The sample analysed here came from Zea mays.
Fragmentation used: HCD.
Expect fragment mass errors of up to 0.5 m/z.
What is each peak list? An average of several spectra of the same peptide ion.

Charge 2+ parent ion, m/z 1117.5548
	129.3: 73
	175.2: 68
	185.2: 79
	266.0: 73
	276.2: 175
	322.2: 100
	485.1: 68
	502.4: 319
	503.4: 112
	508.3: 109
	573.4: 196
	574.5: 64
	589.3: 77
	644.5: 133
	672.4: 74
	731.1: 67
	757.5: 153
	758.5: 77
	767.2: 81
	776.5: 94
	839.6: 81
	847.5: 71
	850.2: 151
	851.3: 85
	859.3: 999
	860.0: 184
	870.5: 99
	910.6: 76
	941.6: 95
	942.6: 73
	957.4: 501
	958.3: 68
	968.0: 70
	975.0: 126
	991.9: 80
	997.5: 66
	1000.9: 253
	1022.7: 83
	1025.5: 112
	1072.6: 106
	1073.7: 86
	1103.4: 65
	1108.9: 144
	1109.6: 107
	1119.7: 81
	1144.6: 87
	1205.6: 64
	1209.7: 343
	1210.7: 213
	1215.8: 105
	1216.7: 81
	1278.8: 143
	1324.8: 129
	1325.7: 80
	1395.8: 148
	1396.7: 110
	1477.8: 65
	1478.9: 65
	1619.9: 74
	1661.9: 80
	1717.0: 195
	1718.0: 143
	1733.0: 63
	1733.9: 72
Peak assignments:
m/z 175.2: y1
m/z 276.2: y2
m/z 322.2: b3
m/z 502.4: y4
m/z 503.4: y4 iso1
m/z 573.4: y5
m/z 574.5: y5 iso1
m/z 644.5: y6
m/z 757.5: y7
m/z 758.5: y7 iso1
m/z 767.2: y14++
m/z 839.6: b8
m/z 850.2: y16-H2O++
m/z 859.3: y16++
m/z 870.5: y8
m/z 910.6: b9
m/z 941.6: y9
m/z 942.6: y9 iso1
m/z 957.4: y18++
m/z 997.5: a10
m/z 1000.9: y19++
m/z 1025.5: b10
m/z 1072.6: y10
m/z 1073.7: y10 iso1
m/z 1108.9: precursor-H2O++
m/z 1144.6: b11-H2O
m/z 1209.7: y11
m/z 1210.7: y11 iso1
m/z 1324.8: y12
m/z 1325.7: y12 iso1
m/z 1395.8: y13
m/z 1396.7: y13 iso1
m/z 1477.8: b14
m/z 1478.9: b14 iso1
m/z 1619.9: y15
m/z 1661.9: b16
m/z 1717.0: y16
m/z 1718.0: y16 iso1
m/z 1733.0: b17
m/z 1733.9: b17 iso1
Possible identities:
1. YASPVPSHADHMAILAAPETR (confidence 99%)
Chemical formula: C98H152N28O30S | Theoretical neutral mass: 2233.0950 Da | Intensity explained: 74% | Residues the ladder does not order: Y1-A2, P4-V5, P18-E19